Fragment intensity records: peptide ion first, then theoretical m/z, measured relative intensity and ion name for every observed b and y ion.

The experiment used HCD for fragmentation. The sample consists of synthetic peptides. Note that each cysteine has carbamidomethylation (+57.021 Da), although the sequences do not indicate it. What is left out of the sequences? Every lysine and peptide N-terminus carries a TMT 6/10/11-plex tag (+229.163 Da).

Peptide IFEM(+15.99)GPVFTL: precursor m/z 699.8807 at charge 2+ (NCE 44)
mz:132.1019; i:14; annotation:y1
mz:233.1496; i:41; annotation:y2
mz:343.2543; i:66; annotation:b1
mz:380.2180; i:13; annotation:y3
mz:490.3227; i:59; annotation:b2
mz:619.3653; i:100; annotation:b3
mz:766.4007; i:32; annotation:b4
mz:823.4221; i:97; annotation:b5
mz:920.4749; i:2; annotation:b6
mz:1019.5433; i:6; annotation:b7

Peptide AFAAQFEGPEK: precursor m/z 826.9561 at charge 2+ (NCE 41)
mz:301.2073; i:100; annotation:b1
mz:376.2757; i:56; annotation:y1
mz:448.2757; i:87; annotation:b2
mz:505.3183; i:4; annotation:y2
mz:519.3129; i:86; annotation:b3
mz:590.3500; i:58; annotation:b4
mz:602.3711; i:33; annotation:y3
mz:659.3926; i:67; annotation:y4
mz:718.4086; i:53; annotation:b5
mz:788.4351; i:17; annotation:y5
mz:865.4769; i:14; annotation:b6
mz:935.5035; i:15; annotation:y6
mz:994.5195; i:11; annotation:b7
mz:1051.5410; i:5; annotation:b8
mz:1063.5621; i:4; annotation:y7
mz:1134.5992; i:4; annotation:y8
mz:1205.6364; i:3; annotation:y9
mz:1352.7048; i:2; annotation:y10

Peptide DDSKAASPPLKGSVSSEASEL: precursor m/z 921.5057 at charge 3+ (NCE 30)
mz:132.1019; i:5; annotation:y1
mz:345.1971; i:23; annotation:b1
mz:348.1765; i:8; annotation:y3
mz:452.7607; i:13; annotation:b4²⁺
mz:460.2241; i:42; annotation:b2
mz:488.2792; i:22; annotation:b5²⁺
mz:523.7978; i:63; annotation:b6²⁺
mz:567.3138; i:100; annotation:b7²⁺
mz:615.8401; i:14; annotation:b8²⁺
mz:720.9086; i:12; annotation:b10²⁺
mz:815.4485; i:14; annotation:y14²⁺
mz:899.5375; i:20; annotation:b11²⁺
mz:971.5643; i:14; annotation:b13²⁺
mz:975.5511; i:9; annotation:b5
mz:1021.0984; i:9; annotation:b14²⁺
mz:1046.5883; i:14; annotation:b6
mz:1064.6145; i:11; annotation:b15²⁺
mz:1108.1305; i:8; annotation:b16²⁺
mz:1108.6306; i:7; annotation:y18²⁺
mz:1133.6202; i:29; annotation:b7
mz:1152.1466; i:11; annotation:y19²⁺
mz:1172.6519; i:18; annotation:b17²⁺
mz:1208.1704; i:16; annotation:b18²⁺
mz:1251.6864; i:9; annotation:b19²⁺
mz:1322.7001; i:7; annotation:y11
mz:1532.8369; i:8; annotation:y13
mz:1629.8896; i:14; annotation:y14

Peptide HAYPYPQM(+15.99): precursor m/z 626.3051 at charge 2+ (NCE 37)
mz:166.0532; i:8; annotation:y1
mz:294.1118; i:8; annotation:y2
mz:349.6948; i:3; annotation:b4²⁺
mz:367.2291; i:33; annotation:b1
mz:391.1646; i:33; annotation:y3
mz:438.2662; i:59; annotation:b2
mz:554.2279; i:2; annotation:y4
mz:601.3296; i:100; annotation:b3
mz:651.2807; i:2; annotation:y5
mz:698.3823; i:10; annotation:b4
mz:861.4457; i:28; annotation:b5

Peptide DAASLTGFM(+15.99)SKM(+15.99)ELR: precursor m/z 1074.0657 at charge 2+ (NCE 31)
mz:175.1190; i:60; annotation:y1
mz:288.2030; i:80; annotation:y2
mz:345.1971; i:60; annotation:b1
mz:416.2343; i:40; annotation:b2
mz:487.2714; i:60; annotation:b3
mz:574.3034; i:40; annotation:b4
mz:687.3875; i:60; annotation:b5
mz:788.4351; i:60; annotation:b6
mz:901.9708; i:100; annotation:y14²⁺
mz:992.5250; i:40; annotation:b8

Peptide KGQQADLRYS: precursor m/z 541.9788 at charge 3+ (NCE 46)
mz:106.0499; i:3; annotation:y1
mz:269.1132; i:12; annotation:y2
mz:294.2177; i:3; annotation:b1²⁺
mz:322.7284; i:8; annotation:b2²⁺
mz:386.7577; i:18; annotation:b3²⁺
mz:425.2143; i:6; annotation:y3
mz:450.7870; i:29; annotation:b4²⁺
mz:486.3055; i:11; annotation:b5²⁺
mz:538.2984; i:98; annotation:y4
mz:543.8190; i:100; annotation:b6²⁺
mz:600.3611; i:11; annotation:b7²⁺
mz:644.4496; i:2; annotation:b2
mz:653.3253; i:5; annotation:y5
mz:724.3624; i:5; annotation:y6
mz:772.5081; i:4; annotation:b3
mz:852.4210; i:4; annotation:y7
mz:1037.5011; i:10; annotation:y9
mz:1086.6307; i:2; annotation:b6

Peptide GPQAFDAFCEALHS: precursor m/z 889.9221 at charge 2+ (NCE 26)
mz:243.1088; i:100; annotation:y2
mz:287.1917; i:6; annotation:b1
mz:356.1928; i:20; annotation:y3
mz:427.2299; i:12; annotation:y4
mz:512.3030; i:5; annotation:b3
mz:556.2725; i:4; annotation:y5
mz:583.3401; i:7; annotation:b4
mz:716.3032; i:6; annotation:y6
mz:730.4086; i:8; annotation:b5
mz:746.8299; i:2; annotation:y13²⁺
mz:837.4008; i:96; annotation:b13²⁺
mz:845.4355; i:26; annotation:b6
mz:863.3716; i:3; annotation:y7
mz:916.4726; i:16; annotation:b7
mz:934.4088; i:13; annotation:y8
mz:1049.4357; i:2; annotation:y9
mz:1063.5410; i:19; annotation:b8
mz:1196.5040; i:2; annotation:y10
mz:1223.5717; i:4; annotation:b9
mz:1352.6143; i:6; annotation:b10
mz:1423.6514; i:15; annotation:b11
mz:1492.6526; i:1; annotation:y13
mz:1536.7355; i:28; annotation:b12

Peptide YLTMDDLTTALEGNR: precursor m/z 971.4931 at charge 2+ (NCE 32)
mz:175.1190; i:34; annotation:y1
mz:346.1833; i:69; annotation:y3
mz:393.2336; i:100; annotation:b1
mz:475.2259; i:7; annotation:y4
mz:506.3176; i:71; annotation:b2
mz:588.3100; i:8; annotation:y5
mz:607.3653; i:39; annotation:b3
mz:659.3471; i:16; annotation:y6
mz:738.4058; i:23; annotation:b4
mz:760.3948; i:15; annotation:y7
mz:853.4327; i:67; annotation:b5
mz:861.4424; i:22; annotation:y8
mz:968.4597; i:92; annotation:b6
mz:974.5266; i:94; annotation:y9
mz:1081.5437; i:23; annotation:b7
mz:1089.5535; i:77; annotation:y10
mz:1182.5914; i:16; annotation:b8
mz:1204.5804; i:24; annotation:y11
mz:1283.6390; i:11; annotation:b9
mz:1335.6208; i:34; annotation:y12
mz:1354.6761; i:17; annotation:b10
mz:1436.6686; i:68; annotation:y13
mz:1467.7603; i:13; annotation:b11
mz:1549.7527; i:59; annotation:y14
mz:1596.8029; i:21; annotation:b12
mz:1767.8672; i:12; annotation:b14

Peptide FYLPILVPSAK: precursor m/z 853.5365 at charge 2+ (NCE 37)
mz:376.2757; i:12; annotation:y1
mz:377.2386; i:34; annotation:b1
mz:447.3128; i:7; annotation:y2
mz:534.3448; i:3; annotation:y3
mz:540.3019; i:66; annotation:b2
mz:631.3976; i:100; annotation:y4
mz:653.3860; i:58; annotation:b3
mz:730.4661; i:17; annotation:y5
mz:750.4388; i:5; annotation:b4
mz:843.5501; i:9; annotation:y6
mz:863.5228; i:16; annotation:b5
mz:956.6342; i:2; annotation:y7
mz:976.6069; i:18; annotation:b6
mz:1053.6869; i:30; annotation:y8
mz:1075.6753; i:13; annotation:b7
mz:1166.7710; i:3; annotation:y9
mz:1329.8344; i:2; annotation:y10
mz:1330.7972; i:1; annotation:b10

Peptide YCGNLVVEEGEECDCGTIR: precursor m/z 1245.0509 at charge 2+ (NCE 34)
mz:175.1190; i:30; annotation:y1
mz:288.2030; i:5; annotation:y2
mz:393.2336; i:42; annotation:b1
mz:446.2722; i:8; annotation:y4
mz:553.2642; i:17; annotation:b2
mz:606.3028; i:100; annotation:y5
mz:610.2856; i:11; annotation:b3
mz:721.3298; i:4; annotation:y6
mz:724.3286; i:36; annotation:b4
mz:837.4127; i:53; annotation:b5
mz:881.3604; i:15; annotation:y7
mz:936.4811; i:63; annotation:b6
mz:1010.4030; i:14; annotation:y8
mz:1035.5494; i:33; annotation:b7
mz:1164.5920; i:19; annotation:b8
mz:1196.4670; i:21; annotation:y10
mz:1293.6346; i:14; annotation:b9
mz:1325.5096; i:9; annotation:y11
mz:1454.5522; i:9; annotation:y12
mz:1479.6987; i:5; annotation:b11
mz:1553.6206; i:12; annotation:y13
mz:1652.6891; i:7; annotation:y14

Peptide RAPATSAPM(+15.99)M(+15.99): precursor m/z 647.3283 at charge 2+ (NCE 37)
mz:166.0532; i:21; annotation:y1
mz:313.0887; i:16; annotation:y2
mz:363.7266; i:2; annotation:b5²⁺
mz:386.2713; i:11; annotation:b1
mz:407.2426; i:13; annotation:b6²⁺
mz:410.1414; i:42; annotation:y3
mz:442.7612; i:37; annotation:b7²⁺
mz:457.3084; i:5; annotation:b2
mz:481.1785; i:2; annotation:y4
mz:491.2876; i:26; annotation:b8²⁺
mz:564.8053; i:17; annotation:b9²⁺
mz:625.3983; i:4; annotation:b4
mz:726.4460; i:5; annotation:b5
mz:813.4780; i:25; annotation:b6
mz:884.5151; i:100; annotation:b7
mz:1128.6033; i:3; annotation:b9